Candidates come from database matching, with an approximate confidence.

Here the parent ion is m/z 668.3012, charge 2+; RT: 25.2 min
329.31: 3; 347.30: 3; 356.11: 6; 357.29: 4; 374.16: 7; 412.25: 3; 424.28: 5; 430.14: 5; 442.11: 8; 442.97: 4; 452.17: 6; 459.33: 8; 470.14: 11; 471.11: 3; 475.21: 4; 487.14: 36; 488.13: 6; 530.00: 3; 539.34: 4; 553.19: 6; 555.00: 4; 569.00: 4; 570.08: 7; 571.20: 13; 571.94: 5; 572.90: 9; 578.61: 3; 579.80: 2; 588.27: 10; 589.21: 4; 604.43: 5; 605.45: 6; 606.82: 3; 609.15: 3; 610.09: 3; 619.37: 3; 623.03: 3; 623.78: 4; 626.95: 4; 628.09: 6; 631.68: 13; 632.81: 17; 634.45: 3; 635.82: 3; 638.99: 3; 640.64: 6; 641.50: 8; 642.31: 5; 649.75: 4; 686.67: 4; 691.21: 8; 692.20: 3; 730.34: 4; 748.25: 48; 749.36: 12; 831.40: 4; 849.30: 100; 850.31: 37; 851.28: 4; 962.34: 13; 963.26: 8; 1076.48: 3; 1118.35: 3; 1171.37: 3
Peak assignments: 475.21 y4, 691.21 y6, 748.25 y7, 849.30 y8, 962.34 y9, 1076.48 y10, 374.16 b4, 487.14 b5, 588.27 b6, 1118.35 b11, 730.34 y7-H2O, 831.40 y8-H2O, 356.11 b4-H2O, 470.14 b5-NH3, 570.08 b6-H2O, 571.20 b6-NH3, 628.09 b7-NH3, 1171.37 b12-H2O, 471.11 b5-NH3 isotope, 488.13 b5 isotope, 589.21 b6 isotope, 692.20 y6 isotope, 749.36 y7 isotope, 850.31 y8 isotope, 963.26 y9 isotope
Best hit: DGSNITGSEQEAK
Posterior probability: 0.99
PTMs: none
Molecular formula: C52H86N16O25
Monoisotopic mass: 1334.5950 Da
Intensity explained: 65%
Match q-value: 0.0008

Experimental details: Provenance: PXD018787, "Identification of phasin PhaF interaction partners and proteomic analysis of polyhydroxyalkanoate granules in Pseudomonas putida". Species sampled: Pseudomonas putida KT2440. Experimental condition: strain: KT2440; material: PHA granules; medium: M63 nitrogen-limited minimal medium with 15 mM sodium octanoate; time: 24 hours; extract: glycerol gradient granule isolation. For digestion, trypsin was used. Setup: LTQ Orbitrap Velos, CID. The fragment scans are low resolution (about ±0.5 m/z).